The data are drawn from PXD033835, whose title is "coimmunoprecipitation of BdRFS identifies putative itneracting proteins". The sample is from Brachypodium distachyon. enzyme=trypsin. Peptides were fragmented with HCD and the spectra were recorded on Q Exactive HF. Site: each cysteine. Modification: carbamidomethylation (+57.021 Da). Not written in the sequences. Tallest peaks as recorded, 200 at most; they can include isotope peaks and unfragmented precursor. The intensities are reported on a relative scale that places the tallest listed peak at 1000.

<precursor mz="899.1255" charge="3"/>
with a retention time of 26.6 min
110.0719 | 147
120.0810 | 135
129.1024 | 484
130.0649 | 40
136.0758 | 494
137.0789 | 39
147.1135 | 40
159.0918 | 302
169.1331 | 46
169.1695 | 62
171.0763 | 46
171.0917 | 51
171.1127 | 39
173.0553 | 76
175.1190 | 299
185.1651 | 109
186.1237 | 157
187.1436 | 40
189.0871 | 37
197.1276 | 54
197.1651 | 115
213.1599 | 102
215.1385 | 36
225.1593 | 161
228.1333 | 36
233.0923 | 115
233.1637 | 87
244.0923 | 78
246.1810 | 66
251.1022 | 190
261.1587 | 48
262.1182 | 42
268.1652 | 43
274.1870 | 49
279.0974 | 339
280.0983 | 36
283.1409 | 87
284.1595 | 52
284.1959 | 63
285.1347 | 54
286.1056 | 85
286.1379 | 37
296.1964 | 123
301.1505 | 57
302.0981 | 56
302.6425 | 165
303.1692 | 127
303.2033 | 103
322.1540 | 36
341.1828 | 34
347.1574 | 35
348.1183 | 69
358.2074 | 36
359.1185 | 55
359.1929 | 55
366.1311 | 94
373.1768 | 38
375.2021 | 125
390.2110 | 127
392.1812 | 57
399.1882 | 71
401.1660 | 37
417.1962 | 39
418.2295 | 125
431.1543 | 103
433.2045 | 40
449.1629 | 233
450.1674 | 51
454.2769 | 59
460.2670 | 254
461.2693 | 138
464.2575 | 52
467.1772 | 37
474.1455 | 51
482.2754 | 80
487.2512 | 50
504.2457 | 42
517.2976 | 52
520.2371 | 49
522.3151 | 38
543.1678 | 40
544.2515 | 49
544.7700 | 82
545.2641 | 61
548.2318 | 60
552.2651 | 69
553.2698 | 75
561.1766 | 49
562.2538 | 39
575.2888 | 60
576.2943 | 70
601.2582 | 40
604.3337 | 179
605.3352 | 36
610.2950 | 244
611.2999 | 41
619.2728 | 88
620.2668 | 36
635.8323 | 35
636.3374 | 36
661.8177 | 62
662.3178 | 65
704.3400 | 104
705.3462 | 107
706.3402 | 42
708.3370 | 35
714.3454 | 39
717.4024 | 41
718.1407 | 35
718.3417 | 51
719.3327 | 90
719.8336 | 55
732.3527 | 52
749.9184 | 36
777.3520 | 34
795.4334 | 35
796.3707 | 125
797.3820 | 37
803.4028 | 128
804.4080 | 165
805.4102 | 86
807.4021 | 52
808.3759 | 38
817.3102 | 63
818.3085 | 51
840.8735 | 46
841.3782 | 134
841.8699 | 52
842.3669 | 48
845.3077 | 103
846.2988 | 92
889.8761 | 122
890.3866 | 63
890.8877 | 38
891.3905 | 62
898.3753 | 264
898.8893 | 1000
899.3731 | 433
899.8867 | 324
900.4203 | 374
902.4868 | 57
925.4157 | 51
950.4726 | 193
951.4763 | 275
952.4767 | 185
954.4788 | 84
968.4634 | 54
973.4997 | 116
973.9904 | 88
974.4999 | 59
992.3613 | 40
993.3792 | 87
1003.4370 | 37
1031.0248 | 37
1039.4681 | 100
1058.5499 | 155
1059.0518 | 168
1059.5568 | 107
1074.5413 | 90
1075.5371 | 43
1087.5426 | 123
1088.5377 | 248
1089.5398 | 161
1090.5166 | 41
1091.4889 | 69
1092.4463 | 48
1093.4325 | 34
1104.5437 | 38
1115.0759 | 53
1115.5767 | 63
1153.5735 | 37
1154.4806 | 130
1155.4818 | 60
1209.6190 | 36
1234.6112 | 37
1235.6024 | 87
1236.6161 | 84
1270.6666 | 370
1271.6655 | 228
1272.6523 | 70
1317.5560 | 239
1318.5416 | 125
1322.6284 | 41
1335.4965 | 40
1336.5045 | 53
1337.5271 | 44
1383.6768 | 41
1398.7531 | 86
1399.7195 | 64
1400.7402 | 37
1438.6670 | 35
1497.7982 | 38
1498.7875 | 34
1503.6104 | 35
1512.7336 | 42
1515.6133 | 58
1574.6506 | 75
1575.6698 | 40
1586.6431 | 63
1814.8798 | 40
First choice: YDSTLGIFDADVKPVGDNAISVDGKV
Conf.: 99%
Calculated monoisotopic mass: 2694.3388 Da; From protein: Glyceraldehyde-3-phosphate dehydrogenase (LOC100846055, A0A0Q3GPX9); Position in protein: 123-148; Measured neutral mass: 2694.355 Da; Order not shown by the fragments: Y1-D2, G6-I7, F8-V12, P14-V15, G16-D17, N18-A19, K25-V26
Assigned peaks: imm F at 120.0810, imm Y at 136.0758, imm Y M+1 at 137.0789, y2 at 246.1810, a2 at 251.1022, b2 at 279.0974, b2 M+1 at 280.0983, int. LGI at 284.1959, int. ADV at 286.1379, int. DGK at 301.1505, int. DAD at 302.0981, y3 at 303.2033, b3-18 at 348.1183, int. STLG at 359.1929, b3 at 366.1311, int. DADV at 401.1660, int. DSTL at 417.1962, y4 at 418.2295, int. GIFD at 433.2045, b4-18 at 449.1629, b4-18 M+1 at 450.1674, b4 at 467.1772, y5 at 517.2976, b5-18 at 562.2538, y6 at 604.3337, y6 M+1 at 605.3352, b6-18 at 619.2728, y13^2 at 635.8323, y13^2 M+1 at 636.3374, b13-18^2 at 704.3400, y7 at 717.4024, b7-18 at 732.3527, y9 at 902.4868, y19^2 at 973.4997, y21^2 at 1058.5499, y21^2 M+1 at 1059.0518, y21^2 M+2 at 1059.5568, y11 at 1074.5413, y11 M+1 at 1075.5371, y22^2 at 1115.0759, y22^2 M+1 at 1115.5767, y13 at 1270.6666, y13 M+1 at 1271.6655, y14 at 1398.7531